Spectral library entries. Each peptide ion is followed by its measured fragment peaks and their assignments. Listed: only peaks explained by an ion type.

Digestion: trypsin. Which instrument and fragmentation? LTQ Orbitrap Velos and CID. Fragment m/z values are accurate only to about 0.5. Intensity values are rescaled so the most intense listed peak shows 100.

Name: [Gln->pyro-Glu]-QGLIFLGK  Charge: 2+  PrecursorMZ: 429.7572
> (204.06 8) = y(2)
> (317.18 16) = y(3)
> (367.20 30) = a(4)
> (395.15 49) = b(4)
> (464.28 100) = y(4)
> (542.30 16) = b(5)
> (655.33 17) = b(6)
How sure: 99%

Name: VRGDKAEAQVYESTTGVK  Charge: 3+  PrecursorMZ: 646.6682
> (414.39 13) = b(8)++
> (428.31 12) = b(4)
> (469.52 16) = b(9)-H2O++
> (505.22 15) = y(5)
> (506.04 5) = y(5) isotope
> (519.09 22) = b(10)-H2O++
> (528.00 45) = b(10)++
> (547.48 11) = y(10)-H2O++
> (592.35 21) = y(6)
> (593.40 6) = y(6) isotope
> (609.59 12) = b(11)++
> (627.43 10) = b(6)
> (674.08 6) = b(12)++
> (721.47 30) = y(7)
> (722.47 9) = y(7) isotope
> (827.52 11) = b(8)
> (842.18 5) = y(16)++
> (847.07 9) = b(16)++
> (884.52 100) = y(8)
> (885.52 41) = y(8) isotope
> (896.83 9) = b(17)++
> (983.59 31) = y(9)
> (984.63 17) = y(9) isotope
> (1111.64 9) = y(10)
How sure: 99%

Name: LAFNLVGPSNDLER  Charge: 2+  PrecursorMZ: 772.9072
> (446.29 4) = b(4)
> (514.37 5) = y(4)-H2O
> (531.38 3) = a(5)
> (542.47 6) = b(5)-NH3
> (559.35 10) = b(5)
> (630.59 4) = a(6)
> (640.47 2) = b(6)-H2O
> (641.42 21) = b(6)-NH3
> (642.40 3) = b(6)-NH3 isotope
> (658.45 21) = b(6)
> (659.51 4) = b(6) isotope
> (698.43 12) = b(7)-NH3
> (699.49 4) = b(7)-NH3 isotope
> (830.51 33) = y(7)
> (831.52 10) = y(7) isotope
> (881.56 1) = b(9)-H2O
> (887.53 100) = y(8)
> (888.51 31) = y(8) isotope
> (986.59 41) = y(9)
> (987.59 15) = y(9) isotope
> (1099.78 4) = y(10)
> (1370.76 1) = b(13)
> (1371.82 1) = b(13) isotope
How sure: 99%

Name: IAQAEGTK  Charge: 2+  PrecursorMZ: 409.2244
> (147.14 3) = y(1)
> (157.15 11) = a(2)
> (185.07 21) = b(2)
> (305.15 7) = y(3)
> (313.26 9) = b(3)
> (317.20 19) = y(6)++
> (384.21 5) = b(4)
> (400.49 40) = p-H2O++
> (434.31 6) = y(4)
> (505.32 25) = y(5)
> (506.34 9) = y(5) isotope
> (615.47 3) = y(6)-H2O
> (616.40 6) = y(6)-NH3
> (617.39 3) = y(6)-NH3 isotope
> (633.42 100) = y(6)
> (634.39 25) = y(6) isotope
> (704.45 27) = y(7)
> (705.45 8) = y(7) isotope
How sure: 99%